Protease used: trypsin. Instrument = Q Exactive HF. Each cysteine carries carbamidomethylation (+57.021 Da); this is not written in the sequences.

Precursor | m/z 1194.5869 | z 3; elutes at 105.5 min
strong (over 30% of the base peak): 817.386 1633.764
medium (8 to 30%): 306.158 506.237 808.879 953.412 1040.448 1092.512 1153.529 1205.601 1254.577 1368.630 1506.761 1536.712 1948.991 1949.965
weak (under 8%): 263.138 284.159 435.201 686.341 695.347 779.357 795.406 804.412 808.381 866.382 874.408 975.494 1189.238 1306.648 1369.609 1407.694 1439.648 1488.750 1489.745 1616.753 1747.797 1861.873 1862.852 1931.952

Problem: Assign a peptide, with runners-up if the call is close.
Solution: YVTLEKENDITTVTLNNPPANTLSSSCIAEMR
Conf.: confident, 99%
Competing matches: -

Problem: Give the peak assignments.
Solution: 263.138 -> b2 | 306.158 -> y2 | 435.201 -> y3 | 506.237 -> y4 | 695.347 -> b12-H2O²⁺ | 779.357 -> y6 | 795.406 -> b14-H2O²⁺ | 804.412 -> b14²⁺ | 808.381 -> y15-H2O²⁺ | 808.879 -> y15-NH3²⁺ | 817.386 -> y15²⁺ | 866.382 -> y7 | 874.408 -> y16²⁺ | 953.412 -> y8 | 1040.448 -> y9 | 1092.512 -> b9 | 1153.529 -> y10 | 1205.601 -> b10 | 1254.577 -> y11 | 1306.648 -> b11 | 1368.630 -> y12 | 1407.694 -> b12 | 1439.648 -> y13 | 1489.745 -> b13-NH3 | 1506.761 -> b13 | 1536.712 -> y14 | 1633.764 -> y15 | 1747.797 -> y16 | 1931.952 -> b17-NH3 | 1948.991 -> b17

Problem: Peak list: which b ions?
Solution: b2, b9, b10, b11, b12, b13, b14 and b17.

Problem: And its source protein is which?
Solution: Enoyl-CoA hydratase (BATR1942_02825, A0ABN3ZBH4), residues 5 to 36.

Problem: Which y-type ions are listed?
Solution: y2, y3, y4, y6, y7, y8, y9, y10, y11, y12, y13, y14, y15 and y16.

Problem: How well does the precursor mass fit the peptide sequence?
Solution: Compared with the calculated m/z (1194.5869), the error amounts to 0.0 ppm.